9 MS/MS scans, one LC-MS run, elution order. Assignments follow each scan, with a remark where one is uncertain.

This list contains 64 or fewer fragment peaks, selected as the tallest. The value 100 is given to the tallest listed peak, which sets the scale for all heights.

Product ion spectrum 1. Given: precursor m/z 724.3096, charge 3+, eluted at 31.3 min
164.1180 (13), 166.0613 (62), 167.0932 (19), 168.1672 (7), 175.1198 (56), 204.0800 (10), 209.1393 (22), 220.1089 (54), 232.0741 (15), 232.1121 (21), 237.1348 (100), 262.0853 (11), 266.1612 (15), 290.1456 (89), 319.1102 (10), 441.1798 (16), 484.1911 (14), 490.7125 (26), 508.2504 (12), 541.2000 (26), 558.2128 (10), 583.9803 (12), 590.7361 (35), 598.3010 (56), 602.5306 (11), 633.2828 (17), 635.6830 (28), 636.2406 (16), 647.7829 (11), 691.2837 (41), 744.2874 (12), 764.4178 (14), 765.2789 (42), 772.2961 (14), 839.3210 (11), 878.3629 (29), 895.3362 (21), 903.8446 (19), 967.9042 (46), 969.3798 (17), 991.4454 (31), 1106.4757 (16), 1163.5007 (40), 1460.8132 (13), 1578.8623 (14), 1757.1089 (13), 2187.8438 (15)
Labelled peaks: 175.1198: y1; 290.1456: y2; 636.2406: y5; 765.2789: y6; 878.3629: y7; 991.4454: y8; 1106.4757: y9; 1163.5007: y10; 839.3210: y13^2+; 903.8446: y14^2+; 967.9042: y15^2+; 691.2837: y16^3+; 237.1348: b2; 590.7361: b9^2+; 895.3362: y14-NH3^2+; 209.1393: a2; 204.0800: int. C(+57.02)A-CO; 232.0741: int. C(+57.02)A; 266.1612: int. HK
Proposed sequence: VHKEC(+57.02)C(+57.02)H(+57.02)GDLLEC(+57.02)ADDR
How sure: 75%
Other possibilities: anything else (prob. 25%)

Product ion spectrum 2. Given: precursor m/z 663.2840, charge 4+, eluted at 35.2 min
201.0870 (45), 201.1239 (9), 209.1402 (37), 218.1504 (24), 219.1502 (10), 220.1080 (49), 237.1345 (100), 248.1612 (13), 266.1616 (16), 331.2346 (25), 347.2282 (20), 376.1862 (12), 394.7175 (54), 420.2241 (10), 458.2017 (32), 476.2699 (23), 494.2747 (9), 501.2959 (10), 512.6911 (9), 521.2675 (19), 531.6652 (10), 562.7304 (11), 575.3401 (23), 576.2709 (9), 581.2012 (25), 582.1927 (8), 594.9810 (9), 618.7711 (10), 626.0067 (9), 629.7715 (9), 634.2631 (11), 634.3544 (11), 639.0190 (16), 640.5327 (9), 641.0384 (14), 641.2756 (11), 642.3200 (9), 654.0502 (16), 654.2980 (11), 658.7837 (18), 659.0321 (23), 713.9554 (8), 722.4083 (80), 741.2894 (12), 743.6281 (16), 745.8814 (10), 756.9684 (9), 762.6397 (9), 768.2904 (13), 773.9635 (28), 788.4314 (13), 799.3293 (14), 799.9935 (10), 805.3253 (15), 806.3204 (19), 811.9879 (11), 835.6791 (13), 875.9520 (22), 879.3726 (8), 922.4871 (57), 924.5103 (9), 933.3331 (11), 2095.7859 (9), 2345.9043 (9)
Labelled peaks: 218.1504: y2; 331.2346: y3; 788.4314: y7; 394.7175: y7^2+; 762.6397: y19^3+; 805.3253: y20^3+; 237.1345: b2; 494.2747: b4; 654.2980: b5; 618.7711: b10^2+; 773.9635: b19^3+; 201.1239: y2-NH3; 476.2699: b4-H2O; 209.1402: a2; 658.7837: precursor-H2O^4+; 659.0321: precursor-NH3^4+; 458.2017: int. ADDR
Proposed sequence: VHKEC(+57.02)C(+57.02)HGDLLEC(+57.02)ADDRADLAK with a calcium ion in place of two protons (+37.947 Da); the site is not settled
How sure: 40%
Other possibilities: anything else (prob. 60%)

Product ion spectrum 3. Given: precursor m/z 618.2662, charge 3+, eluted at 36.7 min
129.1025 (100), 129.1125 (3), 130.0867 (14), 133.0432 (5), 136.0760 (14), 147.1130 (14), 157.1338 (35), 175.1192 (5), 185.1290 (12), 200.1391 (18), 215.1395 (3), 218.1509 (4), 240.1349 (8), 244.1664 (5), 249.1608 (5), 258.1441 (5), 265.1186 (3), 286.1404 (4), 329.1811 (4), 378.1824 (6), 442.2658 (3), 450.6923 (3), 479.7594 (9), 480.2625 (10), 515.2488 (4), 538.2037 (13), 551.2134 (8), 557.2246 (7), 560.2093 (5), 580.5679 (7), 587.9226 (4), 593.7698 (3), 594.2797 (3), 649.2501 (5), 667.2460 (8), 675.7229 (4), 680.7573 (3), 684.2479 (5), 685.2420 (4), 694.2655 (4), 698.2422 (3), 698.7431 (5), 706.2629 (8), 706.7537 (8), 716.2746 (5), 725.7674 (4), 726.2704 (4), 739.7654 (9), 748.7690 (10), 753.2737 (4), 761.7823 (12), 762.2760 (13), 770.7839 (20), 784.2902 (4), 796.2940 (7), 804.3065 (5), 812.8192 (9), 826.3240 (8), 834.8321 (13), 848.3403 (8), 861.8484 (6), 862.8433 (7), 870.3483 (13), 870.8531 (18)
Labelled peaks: 147.1130: y1; 218.1509: y2; 378.1824: y3; 560.2093: y9^2+; 706.2629: y11^2+; 770.7839: y12^2+; 834.8321: y13^2+; 870.3483: y14^2+; 580.5679: y14^3+; 185.1290: b2; 442.2658: b4; 593.7698: b10^2+; 129.1025: y1-H2O; 130.0867: y1-NH3; 200.1391: y2-H2O; 649.2501: y5-H2O; 761.7823: y12-H2O^2+; 762.2760: y12-NH3^2+; 826.3240: y13-NH3^2+; 157.1338: a2; 215.1395: int. TL; 240.1349: int. KE-H2O; 258.1441: int. KE; 329.1811: int. AKE; 133.0432: Imm-C(cam); 136.0760: Imm-Y; 870.8531: y14^2+ isotope
Proposed sequence: LAKEYEATLEEC(+57.02)C(+57.02)AK with a calcium ion in place of two protons (+37.947 Da) (unlocalised)
How sure: 90%

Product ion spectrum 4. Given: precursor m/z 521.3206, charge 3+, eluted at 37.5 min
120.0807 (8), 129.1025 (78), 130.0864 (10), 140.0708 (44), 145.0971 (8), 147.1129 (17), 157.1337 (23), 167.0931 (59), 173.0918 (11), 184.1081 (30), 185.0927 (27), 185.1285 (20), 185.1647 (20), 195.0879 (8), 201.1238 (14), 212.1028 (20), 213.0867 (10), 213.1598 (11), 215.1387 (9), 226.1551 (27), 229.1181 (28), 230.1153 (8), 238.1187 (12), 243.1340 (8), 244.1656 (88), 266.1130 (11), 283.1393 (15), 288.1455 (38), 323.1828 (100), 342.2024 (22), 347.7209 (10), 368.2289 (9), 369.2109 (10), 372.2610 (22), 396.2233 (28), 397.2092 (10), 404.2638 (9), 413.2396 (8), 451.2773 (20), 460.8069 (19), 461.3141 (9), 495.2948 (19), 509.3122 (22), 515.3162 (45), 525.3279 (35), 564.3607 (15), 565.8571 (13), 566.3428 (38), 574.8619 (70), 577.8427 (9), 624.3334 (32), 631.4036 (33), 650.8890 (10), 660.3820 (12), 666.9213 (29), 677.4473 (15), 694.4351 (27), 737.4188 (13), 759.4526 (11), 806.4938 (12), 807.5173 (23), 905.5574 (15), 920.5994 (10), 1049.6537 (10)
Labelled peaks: 147.1129: y1; 244.1656: y2; 372.2610: y3; 566.3428: y4; 694.4351: y5; 347.7209: y5^2+; 807.5173: y6; 404.2638: y6^2+; 920.5994: y7; 460.8069: y7^2+; 1049.6537: y8; 525.3279: y8^2+; 574.8619: y9^2+; 631.4036: y10^2+; 666.9213: y11^2+; 230.1153: b2; 129.1025: y1-H2O; 130.0864: y1-NH3; 226.1551: y2-H2O; 565.8571: y9-H2O^2+; 212.1028: b2-H2O; 213.0867: b2-NH3; 283.1393: b3-H2O; 396.2233: b4-H2O; 397.2092: b4-NH3; 495.2948: b5-H2O; 624.3334: b6-H2O; 737.4188: b7-H2O; 650.8890: b11-H2O^2+; 515.3162: precursor-H2O^3+; 145.0971: int. TA-CO; 157.1337: int. AL-CO; 173.0918: int. TA; 185.1285: int. AL; 185.1647: int. LV-CO; 201.1238: int. VE-CO; 213.1598: int. LV; 215.1387: int. EL-CO; 229.1181: int. VE; 243.1340: int. EL; 323.1828: int. KH(+57.02); 342.2024: int. LVE; 413.2396: int. ALVE; 451.2773: int. KH(+57.02)K; 564.3607: int. LKH(+57.02)K
Proposed sequence: QTALVELLKH(+57.02)KPK
How sure: 70%
Other possibilities: anything else (prob. 30%)

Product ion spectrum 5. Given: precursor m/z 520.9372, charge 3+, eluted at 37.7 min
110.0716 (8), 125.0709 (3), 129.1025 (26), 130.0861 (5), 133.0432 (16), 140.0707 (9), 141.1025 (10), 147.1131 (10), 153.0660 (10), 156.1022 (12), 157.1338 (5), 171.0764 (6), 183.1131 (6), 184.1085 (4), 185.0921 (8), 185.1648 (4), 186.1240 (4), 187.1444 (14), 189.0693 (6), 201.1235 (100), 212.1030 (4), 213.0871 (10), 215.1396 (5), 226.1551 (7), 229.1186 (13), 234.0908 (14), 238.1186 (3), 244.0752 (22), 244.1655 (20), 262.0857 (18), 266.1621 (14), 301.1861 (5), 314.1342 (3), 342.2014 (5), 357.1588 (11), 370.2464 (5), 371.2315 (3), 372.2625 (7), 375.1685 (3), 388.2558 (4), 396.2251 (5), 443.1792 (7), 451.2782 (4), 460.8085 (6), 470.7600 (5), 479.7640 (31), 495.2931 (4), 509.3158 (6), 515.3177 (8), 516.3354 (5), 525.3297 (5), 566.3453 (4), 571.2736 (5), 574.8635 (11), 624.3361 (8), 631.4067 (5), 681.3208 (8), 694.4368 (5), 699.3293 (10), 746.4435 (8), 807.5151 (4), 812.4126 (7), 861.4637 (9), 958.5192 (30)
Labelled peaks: 147.1131: y1; 388.2558: y3; 746.4435: y6; 861.4637: y7; 958.5192: y8; 479.7640: y8^2+; 229.1186: b2; 129.1025: y1-H2O; 130.0861: y1-NH3; 370.2464: y3-H2O; 371.2315: y3-NH3; 470.7600: y8-H2O^2+; 699.3293: b12-NH3^2+; 201.1235: a2; 314.1342: int. PDT; 357.1588: int. IC(+57.02)T-H2O; 375.1685: int. IC(+57.02)T; 443.1792: int. PDTE; 571.2736: int. PDTEK; 133.0432: Imm-C(cam)
Proposed sequence: DIC(+57.02)TLPDTEKQIK
How sure: 99%
Chemical formula: C66H113N17O24S
Precursor error: +2.1 ppm
Share of listed intensity explained: 47%
Peptide ends: one end was not made by the enzyme

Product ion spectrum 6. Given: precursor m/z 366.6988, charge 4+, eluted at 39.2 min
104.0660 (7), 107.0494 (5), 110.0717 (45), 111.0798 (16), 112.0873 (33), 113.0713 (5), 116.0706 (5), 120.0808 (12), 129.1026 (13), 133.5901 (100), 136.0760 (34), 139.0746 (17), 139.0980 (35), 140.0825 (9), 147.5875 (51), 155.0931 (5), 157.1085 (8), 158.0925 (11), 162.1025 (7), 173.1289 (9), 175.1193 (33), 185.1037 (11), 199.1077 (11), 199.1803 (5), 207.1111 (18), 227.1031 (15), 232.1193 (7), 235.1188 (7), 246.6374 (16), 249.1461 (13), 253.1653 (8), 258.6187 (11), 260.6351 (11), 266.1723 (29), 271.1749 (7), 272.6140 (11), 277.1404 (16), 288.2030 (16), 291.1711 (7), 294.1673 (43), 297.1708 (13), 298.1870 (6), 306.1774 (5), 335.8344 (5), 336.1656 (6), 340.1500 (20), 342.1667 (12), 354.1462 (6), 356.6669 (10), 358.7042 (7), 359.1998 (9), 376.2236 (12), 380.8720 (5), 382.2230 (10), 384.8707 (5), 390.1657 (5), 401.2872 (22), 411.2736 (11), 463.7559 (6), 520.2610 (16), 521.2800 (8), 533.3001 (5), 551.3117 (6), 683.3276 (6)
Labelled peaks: no assignments
Proposed sequence: no confident match

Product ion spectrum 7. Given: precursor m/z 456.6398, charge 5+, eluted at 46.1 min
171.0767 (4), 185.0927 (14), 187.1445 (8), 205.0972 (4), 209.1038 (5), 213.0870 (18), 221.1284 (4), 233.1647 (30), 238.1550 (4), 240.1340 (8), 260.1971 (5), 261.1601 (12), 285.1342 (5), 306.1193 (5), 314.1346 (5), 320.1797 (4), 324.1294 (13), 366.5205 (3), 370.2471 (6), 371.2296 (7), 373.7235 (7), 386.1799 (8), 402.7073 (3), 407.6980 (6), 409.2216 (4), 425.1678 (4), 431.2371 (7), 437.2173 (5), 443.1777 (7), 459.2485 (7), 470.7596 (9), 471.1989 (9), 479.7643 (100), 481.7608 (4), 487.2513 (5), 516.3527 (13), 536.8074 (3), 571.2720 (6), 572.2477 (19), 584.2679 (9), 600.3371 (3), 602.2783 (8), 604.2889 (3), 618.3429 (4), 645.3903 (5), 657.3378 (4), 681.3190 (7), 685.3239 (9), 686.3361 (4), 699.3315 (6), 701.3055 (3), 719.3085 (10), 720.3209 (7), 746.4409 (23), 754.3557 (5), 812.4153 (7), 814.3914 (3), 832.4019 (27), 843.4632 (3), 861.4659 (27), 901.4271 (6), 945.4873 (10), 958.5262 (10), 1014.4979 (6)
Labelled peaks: 260.1971: y2; 516.3527: y4; 645.3903: y5; 746.4409: y6; 373.7235: y6^2+; 861.4659: y7; 431.2371: y7^2+; 958.5262: y8; 479.7643: y8^2+; 320.1797: y8^3+; 261.1601: b2; 832.4019: b7; 945.4873: b8; 370.2471: y3-H2O; 371.2296: y3-NH3; 843.4632: y7-H2O; 470.7596: y8-H2O^2+; 814.3914: b7-H2O; 407.6980: b7-H2O^2+; 233.1647: a2; 185.0927: int. PD-CO; 209.1038: int. HA; 213.0870: int. PD; 285.1342: int. FH; 314.1346: int. PDT; 324.1294: int. HAD; 386.1799: int. TFH; 437.2173: int. HADI; 443.1777: int. PDTE; 471.1989: int. FHAD; 487.2513: int. TEKQ; 571.2720: int. PDTEK; 699.3315: int. PDTEKQ
Proposed sequence: LFTFHADIC(+57.02)TLPDTEKQIK picked at isotope +2
How sure: 99%
Chemical formula: C103H161N25O31S
Share of listed intensity explained: 70%

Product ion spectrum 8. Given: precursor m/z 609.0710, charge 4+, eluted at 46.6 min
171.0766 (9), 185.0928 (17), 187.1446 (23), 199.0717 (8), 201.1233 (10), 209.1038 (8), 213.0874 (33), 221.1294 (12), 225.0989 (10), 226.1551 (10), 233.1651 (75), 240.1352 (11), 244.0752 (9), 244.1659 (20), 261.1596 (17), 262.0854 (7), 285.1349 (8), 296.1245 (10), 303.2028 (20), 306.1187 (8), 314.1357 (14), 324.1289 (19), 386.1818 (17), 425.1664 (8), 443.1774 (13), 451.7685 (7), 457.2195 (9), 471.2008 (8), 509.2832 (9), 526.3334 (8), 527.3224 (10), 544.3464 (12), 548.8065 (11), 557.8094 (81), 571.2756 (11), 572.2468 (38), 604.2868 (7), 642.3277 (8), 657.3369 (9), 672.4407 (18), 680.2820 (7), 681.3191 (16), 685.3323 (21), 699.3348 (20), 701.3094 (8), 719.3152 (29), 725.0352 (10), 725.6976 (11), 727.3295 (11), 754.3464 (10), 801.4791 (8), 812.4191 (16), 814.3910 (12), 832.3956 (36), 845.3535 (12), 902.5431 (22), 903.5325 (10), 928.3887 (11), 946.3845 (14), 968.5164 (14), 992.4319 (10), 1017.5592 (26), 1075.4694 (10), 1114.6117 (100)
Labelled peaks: 303.2028: y2; 544.3464: y4; 672.4407: y5; 801.4791: y6; 451.7685: y7^2+; 1017.5592: y8; 1114.6117: y9; 557.8094: y9^2+; 642.3277: y16^3+; 725.0352: y18^3+; 261.1596: b2; 832.3956: b7; 526.3334: y4-H2O; 527.3224: y4-NH3; 548.8065: y9-H2O^2+; 814.3910: b7-H2O; 233.1651: a2; 185.0928: int. PD-CO; 209.1038: int. HA; 213.0874: int. PD; 244.0752: int. C(+57.02)T-H2O; 262.0854: int. C(+57.02)T; 285.1349: int. FH; 296.1245: int. PDT-H2O; 314.1357: int. PDT; 324.1289: int. HAD; 386.1818: int. TFH; 443.1774: int. PDTE; 457.2195: int. TFHA; 471.2008: int. FHAD; 571.2756: int. PDTEK; 699.3348: int. PDTEKQ
Proposed sequence: LFTFHADIC(+57.02)TLPDTEKQIK(+27.99)K
How sure: 90%
Chemical formula: C110H173N27O33S
Precursor error: +5.7 ppm
Share of listed intensity explained: 61%

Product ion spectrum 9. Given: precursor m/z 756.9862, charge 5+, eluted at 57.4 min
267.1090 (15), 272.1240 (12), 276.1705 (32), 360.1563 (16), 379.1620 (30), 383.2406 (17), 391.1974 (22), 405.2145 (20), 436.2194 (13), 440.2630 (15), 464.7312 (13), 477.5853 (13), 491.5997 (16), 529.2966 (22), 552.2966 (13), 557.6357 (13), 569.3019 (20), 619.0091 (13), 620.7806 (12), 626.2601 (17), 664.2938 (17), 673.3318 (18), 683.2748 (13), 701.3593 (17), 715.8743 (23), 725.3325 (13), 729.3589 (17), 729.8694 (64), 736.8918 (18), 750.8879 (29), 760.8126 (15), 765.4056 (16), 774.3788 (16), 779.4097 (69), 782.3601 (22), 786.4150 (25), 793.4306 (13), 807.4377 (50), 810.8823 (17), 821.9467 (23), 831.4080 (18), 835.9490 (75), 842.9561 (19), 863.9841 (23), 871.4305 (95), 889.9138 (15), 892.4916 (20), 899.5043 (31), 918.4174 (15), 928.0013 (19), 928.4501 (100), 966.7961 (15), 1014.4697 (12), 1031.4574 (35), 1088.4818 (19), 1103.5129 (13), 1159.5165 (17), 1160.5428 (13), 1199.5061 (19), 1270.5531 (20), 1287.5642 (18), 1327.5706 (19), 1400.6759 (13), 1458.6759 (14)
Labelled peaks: no assignments
Proposed sequence: none found

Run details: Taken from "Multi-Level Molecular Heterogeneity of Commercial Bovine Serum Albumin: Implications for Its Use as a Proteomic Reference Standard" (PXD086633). Species sampled: Bos taurus. Digested with trypsin. The peptide ions were fragmented by HCD; the mass spectrometer was Q Exactive.